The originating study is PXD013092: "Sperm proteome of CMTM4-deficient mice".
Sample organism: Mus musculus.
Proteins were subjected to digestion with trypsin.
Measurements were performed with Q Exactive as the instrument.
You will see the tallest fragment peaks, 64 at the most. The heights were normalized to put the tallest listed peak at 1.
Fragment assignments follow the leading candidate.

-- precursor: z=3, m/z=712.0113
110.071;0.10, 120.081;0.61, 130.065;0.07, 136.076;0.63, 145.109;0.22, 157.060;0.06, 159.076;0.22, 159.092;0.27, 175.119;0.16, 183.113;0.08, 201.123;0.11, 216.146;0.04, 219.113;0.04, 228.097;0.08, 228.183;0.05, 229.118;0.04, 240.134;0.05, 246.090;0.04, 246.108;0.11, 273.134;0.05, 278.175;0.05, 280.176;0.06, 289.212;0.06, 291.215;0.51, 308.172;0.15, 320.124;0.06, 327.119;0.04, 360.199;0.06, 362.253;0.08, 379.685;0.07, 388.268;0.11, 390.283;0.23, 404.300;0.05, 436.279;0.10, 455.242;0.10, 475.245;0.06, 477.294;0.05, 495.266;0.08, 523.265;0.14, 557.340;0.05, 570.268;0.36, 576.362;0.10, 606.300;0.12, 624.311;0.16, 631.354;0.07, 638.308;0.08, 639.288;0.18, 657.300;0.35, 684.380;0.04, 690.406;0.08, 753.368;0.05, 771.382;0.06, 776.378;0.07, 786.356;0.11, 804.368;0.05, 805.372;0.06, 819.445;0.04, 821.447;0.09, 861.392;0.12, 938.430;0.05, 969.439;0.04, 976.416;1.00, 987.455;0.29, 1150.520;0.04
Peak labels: {"120.08": "immonium F", "136.08": "immonium Y", "145.11": "cleaved tag", "159.09": "immonium W", "216.15": "b1", "246.09": "int(MN)", "291.22": "y1", "360.20": "b3", "390.28": "y2", "495.27": "a4", "523.27": "b4", "576.36": "y3", "606.30": "b5-H2O", "624.31": "b5", "690.41": "y4", "753.37": "b6-H2O", "771.38": "b6", "821.45": "y5", "969.44": "b8-H2O", "987.46": "b8", "1150.52": "b9"}
Peptide matches: {"(+144.10)-ASGYTFTDYYMNWVK(+144.10)": "99%"}
Modifications: an iTRAQ 4-plex tag on the N-terminus and an iTRAQ 4-plex tag on K15
Molecular formula: C95[13C]6H140N20[15N]2O27S
Precursor error: -0.0 ppm
Share of listed intensity explained: 44%
Backbone bonds with an ion: 12 of 14
Stretches of unproven order: S2-G3, T7-D8